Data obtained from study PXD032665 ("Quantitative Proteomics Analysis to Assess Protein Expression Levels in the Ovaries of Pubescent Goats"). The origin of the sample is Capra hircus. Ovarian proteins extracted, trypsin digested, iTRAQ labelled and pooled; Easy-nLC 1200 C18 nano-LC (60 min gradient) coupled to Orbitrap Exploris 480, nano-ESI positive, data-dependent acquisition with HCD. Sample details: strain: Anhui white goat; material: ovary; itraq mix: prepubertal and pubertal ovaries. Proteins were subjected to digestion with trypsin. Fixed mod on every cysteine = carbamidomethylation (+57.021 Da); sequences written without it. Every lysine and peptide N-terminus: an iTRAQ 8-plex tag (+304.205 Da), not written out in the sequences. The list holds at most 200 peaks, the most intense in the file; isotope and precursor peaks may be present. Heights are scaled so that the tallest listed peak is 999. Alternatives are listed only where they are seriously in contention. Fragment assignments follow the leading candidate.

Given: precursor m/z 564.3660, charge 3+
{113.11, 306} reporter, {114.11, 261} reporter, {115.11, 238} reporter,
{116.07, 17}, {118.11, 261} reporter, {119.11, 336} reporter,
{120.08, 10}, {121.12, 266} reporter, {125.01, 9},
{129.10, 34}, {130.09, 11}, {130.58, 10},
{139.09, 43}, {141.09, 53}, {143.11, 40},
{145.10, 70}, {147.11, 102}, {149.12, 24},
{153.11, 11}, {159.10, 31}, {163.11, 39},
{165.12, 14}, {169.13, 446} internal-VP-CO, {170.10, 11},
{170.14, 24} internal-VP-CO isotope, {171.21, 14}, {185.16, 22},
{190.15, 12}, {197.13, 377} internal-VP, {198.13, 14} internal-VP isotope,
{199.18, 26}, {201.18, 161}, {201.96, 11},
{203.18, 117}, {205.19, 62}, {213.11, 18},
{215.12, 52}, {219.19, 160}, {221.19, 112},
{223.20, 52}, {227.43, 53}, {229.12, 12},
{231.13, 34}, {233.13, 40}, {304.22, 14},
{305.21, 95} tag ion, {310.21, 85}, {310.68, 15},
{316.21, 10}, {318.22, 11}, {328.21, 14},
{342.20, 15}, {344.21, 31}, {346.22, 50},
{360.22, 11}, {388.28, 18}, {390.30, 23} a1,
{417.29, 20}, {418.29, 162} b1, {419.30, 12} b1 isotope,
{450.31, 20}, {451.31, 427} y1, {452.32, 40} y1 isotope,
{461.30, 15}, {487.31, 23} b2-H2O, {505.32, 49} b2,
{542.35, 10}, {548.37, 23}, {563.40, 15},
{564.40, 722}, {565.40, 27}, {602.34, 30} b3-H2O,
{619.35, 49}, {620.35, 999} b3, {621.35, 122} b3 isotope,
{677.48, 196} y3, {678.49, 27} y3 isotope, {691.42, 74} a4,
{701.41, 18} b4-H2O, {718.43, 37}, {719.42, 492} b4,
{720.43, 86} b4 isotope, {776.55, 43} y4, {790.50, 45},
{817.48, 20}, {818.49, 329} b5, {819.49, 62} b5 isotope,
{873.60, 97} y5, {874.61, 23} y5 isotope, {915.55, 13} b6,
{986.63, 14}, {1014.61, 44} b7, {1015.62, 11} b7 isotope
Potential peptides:
- LSDVVPVILK (prob. 99%)
Mods: only the fixed ones; Monoisotopic mass: 1690.0854 Da; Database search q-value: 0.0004; Observed mass: 1690.076 Da; Stretches of unproven order: none